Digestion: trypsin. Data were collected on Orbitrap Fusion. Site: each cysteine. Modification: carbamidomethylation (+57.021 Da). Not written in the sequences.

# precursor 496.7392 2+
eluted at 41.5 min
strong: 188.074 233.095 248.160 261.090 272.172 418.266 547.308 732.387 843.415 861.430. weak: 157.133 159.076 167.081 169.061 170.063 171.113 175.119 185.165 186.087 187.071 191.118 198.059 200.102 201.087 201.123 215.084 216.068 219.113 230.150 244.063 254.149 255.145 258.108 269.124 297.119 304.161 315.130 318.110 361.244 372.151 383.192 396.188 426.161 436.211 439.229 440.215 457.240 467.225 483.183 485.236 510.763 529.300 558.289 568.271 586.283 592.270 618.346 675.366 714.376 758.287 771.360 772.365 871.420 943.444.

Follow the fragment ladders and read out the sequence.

The precursor at m/z 496.7392, charge 2+, has a neutral mass of 991.464 Da.

With water plus a proton (19.018) as the starting point, the y ladder from the C-terminus reads:
y2 248.160: +229.142 = a gap that may be K + T (this step gives no order)
y3 361.244: +113.084 = L/I
y4 418.266: +57.022 = G
y5 547.308: +129.042 = E
y6 618.346: +71.038 = A
y7 675.366: +57.020 = G
y8 732.387: +57.021 = G
y9 861.430: +129.043 = E
The gap from the last y ion to the whole peptide (MH+) is 131.04, which corresponds to M

b ladder, starting at 1.007 for a proton, read from the N-terminus:
b2 261.090: +260.083 = a gap that may be E + M (this step gives no order)
b3 318.110: +57.020 = G

These singly charged ions give only part of the sequence: MEGGAEGL{229.142}. I and L are not distinguished.

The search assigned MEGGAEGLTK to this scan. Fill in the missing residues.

TK accounts for the 229.142 gap (calc. 229.143).
Calculated mass 991.464 Da; observed 991.464 Da.

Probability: 0.99
Assigned peaks: 248.160 is y2, 361.244 is y3, 418.266 is y4, 547.308 is y5, 618.346 is y6, 675.366 is y7, 732.387 is y8, 861.430 is y9, 261.090 is b2, 318.110 is b3, 230.150 is y2-H2O, 529.300 is y5-H2O, 714.376 is y8-H2O, 843.415 is y9-H2O, 233.095 is a2, 159.076 is EG-CO internal, 169.061 is EG-H2O internal, 171.113 is GL internal, 186.087 is GGA internal, 187.071 is EG internal, 201.087 is AE internal, 258.108 is GAE internal, 315.130 is EGGA internal